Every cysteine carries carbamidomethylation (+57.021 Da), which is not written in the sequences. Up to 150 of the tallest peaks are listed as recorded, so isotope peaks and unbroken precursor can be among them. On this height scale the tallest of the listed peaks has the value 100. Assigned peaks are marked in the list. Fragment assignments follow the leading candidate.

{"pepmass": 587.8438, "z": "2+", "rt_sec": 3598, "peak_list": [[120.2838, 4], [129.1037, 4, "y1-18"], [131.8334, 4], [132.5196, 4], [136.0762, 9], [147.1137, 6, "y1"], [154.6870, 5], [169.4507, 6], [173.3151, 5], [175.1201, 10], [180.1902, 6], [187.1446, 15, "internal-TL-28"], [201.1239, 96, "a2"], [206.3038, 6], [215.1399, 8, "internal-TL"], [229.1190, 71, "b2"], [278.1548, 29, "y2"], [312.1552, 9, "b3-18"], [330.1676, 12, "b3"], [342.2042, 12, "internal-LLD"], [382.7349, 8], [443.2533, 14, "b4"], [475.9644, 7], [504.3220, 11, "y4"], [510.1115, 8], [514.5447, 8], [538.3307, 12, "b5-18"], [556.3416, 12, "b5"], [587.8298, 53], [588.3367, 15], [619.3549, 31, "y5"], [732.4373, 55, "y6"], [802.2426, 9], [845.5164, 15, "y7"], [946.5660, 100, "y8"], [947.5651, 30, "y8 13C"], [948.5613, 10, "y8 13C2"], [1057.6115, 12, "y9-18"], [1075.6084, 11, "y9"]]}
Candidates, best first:
* VETLLDLIMK: 99%
Cleavages seen: 8 of 9
Source protein: Ras-related protein Rab-27B (RAB27B, O00194)
Location: 174-183
Precursor neutral mass: 1173.673 Da
Residues the ladder does not order: none

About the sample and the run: Species of origin: Homo sapiens. Fragment ions were generated by HCD.